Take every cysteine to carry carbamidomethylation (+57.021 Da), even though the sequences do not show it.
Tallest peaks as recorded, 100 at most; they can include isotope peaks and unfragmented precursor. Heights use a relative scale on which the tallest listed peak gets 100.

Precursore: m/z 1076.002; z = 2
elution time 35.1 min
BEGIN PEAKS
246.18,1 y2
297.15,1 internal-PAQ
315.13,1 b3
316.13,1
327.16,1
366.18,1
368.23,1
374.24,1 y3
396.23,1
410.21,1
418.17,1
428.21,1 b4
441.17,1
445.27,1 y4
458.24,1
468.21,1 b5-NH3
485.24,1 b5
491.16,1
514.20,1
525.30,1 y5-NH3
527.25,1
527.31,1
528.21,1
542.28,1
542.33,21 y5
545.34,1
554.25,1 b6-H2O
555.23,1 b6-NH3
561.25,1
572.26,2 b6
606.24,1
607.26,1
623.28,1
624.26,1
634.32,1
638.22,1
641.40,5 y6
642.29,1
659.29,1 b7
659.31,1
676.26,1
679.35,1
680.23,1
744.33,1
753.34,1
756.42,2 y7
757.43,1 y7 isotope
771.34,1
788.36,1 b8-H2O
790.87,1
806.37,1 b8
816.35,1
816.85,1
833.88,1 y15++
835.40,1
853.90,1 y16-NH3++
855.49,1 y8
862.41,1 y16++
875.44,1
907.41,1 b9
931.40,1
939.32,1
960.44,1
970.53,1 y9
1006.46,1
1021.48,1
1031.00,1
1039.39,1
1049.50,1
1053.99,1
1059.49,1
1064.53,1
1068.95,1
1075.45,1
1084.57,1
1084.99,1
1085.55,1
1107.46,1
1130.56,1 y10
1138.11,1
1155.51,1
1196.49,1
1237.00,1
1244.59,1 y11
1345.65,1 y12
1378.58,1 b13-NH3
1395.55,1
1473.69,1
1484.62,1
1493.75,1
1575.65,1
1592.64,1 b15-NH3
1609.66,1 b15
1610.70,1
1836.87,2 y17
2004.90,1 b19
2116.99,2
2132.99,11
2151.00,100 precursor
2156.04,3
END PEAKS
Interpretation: QGELGSSFTNCDVDVPAQVK, 99%
Chemical formula: C90H143N25O34S
Calculated mass: 2149.9950 Da
Share of listed intensity explained: 80%
From protein: Peptidyl-prolyl cis-trans isomerase (CCNA_01653, A0A0H3C9Y1)
Location: 258-277
Taxon: Caulobacter vibrioides
Stretches of unproven order: Q1-E3

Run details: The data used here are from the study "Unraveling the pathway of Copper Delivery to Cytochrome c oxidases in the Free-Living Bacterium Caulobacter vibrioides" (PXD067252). Sample origin: Caulobacter vibrioides NA1000. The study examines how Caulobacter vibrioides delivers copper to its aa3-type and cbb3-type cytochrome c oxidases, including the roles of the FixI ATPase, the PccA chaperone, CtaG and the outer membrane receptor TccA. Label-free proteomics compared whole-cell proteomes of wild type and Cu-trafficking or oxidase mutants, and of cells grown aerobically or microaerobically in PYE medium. Sample conditions: strain: NA1000; material: whole cells. Proteins were subjected to digestion with trypsin. Mass spectrometer used: timsTOF Pro.